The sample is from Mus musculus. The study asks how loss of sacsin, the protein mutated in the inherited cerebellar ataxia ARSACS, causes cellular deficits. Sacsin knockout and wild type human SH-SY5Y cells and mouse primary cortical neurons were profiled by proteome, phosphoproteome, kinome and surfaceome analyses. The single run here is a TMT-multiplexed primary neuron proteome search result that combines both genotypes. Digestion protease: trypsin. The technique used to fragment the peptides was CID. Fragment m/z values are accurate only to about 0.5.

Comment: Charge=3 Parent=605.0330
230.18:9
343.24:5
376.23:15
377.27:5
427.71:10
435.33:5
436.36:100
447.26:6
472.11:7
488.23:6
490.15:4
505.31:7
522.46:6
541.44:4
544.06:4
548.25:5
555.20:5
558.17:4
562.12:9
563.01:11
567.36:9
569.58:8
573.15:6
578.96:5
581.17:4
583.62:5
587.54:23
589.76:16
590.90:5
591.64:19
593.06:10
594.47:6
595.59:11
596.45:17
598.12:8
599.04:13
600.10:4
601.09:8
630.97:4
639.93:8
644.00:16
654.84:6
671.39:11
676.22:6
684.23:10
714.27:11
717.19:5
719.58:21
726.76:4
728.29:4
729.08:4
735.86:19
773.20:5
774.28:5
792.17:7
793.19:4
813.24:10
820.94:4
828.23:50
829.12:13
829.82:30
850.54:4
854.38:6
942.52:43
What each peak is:
y1 +K[TMT6plex] 376.23
y2 +E 505.31
y4 +LR 774.28
y5^2 +P 436.36
y9^2 671.39
y10^2 +E 735.86
b1 +[TMT6plex]-I 343.24
b4 +EEI 714.27
b5 +V 813.24
b6 +E 942.52
b9^2 +PLR 654.84
b10^2 +E 719.58
y2-17 488.23
p-18^3 599.04
y1+i 377.27
Sequence: [TMT6plex]-IEEIVEPLREK[TMT6plex]
P(correct): 0.99
Also possible: n/a
Modifications: a TMT 6/10/11-plex tag on the N-terminus and a TMT 6/10/11-plex tag on K11
Calculated mass: 1812.0762 Da
Error: +0.5 ppm
Bonds covered: 8 of 10
Organism: Mus musculus
Precursor neutral mass: 1812.077 Da
Order not fixed by the main ion series: E3-I4, L8-R9